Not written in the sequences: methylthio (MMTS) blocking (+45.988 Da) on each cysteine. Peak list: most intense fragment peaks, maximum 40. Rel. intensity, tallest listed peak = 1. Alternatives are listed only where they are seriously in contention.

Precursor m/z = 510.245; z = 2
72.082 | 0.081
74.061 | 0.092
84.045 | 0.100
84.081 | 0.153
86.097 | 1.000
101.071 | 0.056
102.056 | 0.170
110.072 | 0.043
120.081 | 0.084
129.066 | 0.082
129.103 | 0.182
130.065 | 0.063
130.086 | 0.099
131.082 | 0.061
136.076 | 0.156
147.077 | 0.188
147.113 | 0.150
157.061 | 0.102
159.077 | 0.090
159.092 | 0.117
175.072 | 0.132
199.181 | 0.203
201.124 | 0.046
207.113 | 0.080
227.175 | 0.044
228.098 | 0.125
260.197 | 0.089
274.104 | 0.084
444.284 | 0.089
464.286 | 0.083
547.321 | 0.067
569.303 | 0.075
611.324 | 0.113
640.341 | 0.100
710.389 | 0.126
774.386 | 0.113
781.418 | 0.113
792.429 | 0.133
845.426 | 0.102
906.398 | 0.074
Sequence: SSAYM[Oxidation]GFLK (0.99)
Mods: oxidation on M5 | Bond coverage: 6 of 8 | Protein: Importin subunit beta-2 (KAP104, P38217) | Observed mass: 1018.475 Da | Stretches of unproven order: G6-F7
Ion assignments:
mz,ion
84.081,immonium K-NH3
86.097,immonium L/I
120.081,immonium F
129.103,y1-H2O
130.086,y1-NH3
131.082,int(SA-CO)
136.076,immonium Y
147.077,a2
147.113,y1
157.061,b2-H2O
159.077,int(SA)
175.072,b2
228.098,b3-H2O
260.197,y2
464.286,y4
547.321,y5-CH4SO
611.324,y5
710.389,y6-CH4SO
774.386,y6
845.426,y7

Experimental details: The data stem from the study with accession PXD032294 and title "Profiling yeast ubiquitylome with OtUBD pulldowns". Organism(s): Saccharomyces cerevisiae. Sample conditions: material: whole cell lysate, affinity pulldown eluate; medium: YPD; time: mid-exponential phase. Digestion was done with trypsin. Which instrument? Q Exactive.